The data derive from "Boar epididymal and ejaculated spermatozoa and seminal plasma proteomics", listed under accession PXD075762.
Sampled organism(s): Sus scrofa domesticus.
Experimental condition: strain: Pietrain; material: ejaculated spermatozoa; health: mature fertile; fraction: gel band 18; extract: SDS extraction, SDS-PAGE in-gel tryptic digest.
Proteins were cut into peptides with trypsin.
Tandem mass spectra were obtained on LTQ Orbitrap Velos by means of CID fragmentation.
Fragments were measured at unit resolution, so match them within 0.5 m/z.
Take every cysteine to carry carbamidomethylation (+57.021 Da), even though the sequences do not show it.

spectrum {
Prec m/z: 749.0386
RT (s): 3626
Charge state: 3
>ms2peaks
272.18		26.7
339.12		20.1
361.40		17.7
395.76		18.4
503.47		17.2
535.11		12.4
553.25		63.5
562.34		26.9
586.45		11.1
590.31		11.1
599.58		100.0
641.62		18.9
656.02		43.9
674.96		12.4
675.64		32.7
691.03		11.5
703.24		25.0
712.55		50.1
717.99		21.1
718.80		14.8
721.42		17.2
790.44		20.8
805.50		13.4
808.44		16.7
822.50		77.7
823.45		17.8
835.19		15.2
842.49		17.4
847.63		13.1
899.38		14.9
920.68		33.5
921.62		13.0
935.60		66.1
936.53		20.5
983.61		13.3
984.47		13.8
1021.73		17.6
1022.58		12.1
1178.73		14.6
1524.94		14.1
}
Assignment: RDSGHPASPYEIIFLRDSQG
Certainty: 99%
Other contenders: nothing close
PTMs: none | Formula: C98H149N29O32 | Theoretical neutral mass: 2244.0923 Da | Precursor mass error: +0.7 ppm | Explained intensity: 72% | Bond coverage: 11 of 19 | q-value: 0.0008
Peak annotations: 562.34 y5; 822.50 y7; 935.60 y8; 1524.94 y13; 272.18 b2; 553.25 b5; 721.42 b7; 361.40 b7++; 808.44 b8; 535.11 b10++; 599.58 b11++; 656.02 b12++; 712.55 b13++; 842.49 b15++; 920.68 b16++; 1021.73 b18++; 805.50 y7-NH3; 790.44 b8-H2O; 590.31 b11-H2O++; 675.64 y6 or b18-H2O+++; 823.45 y7 M+1; 936.53 y8 M+1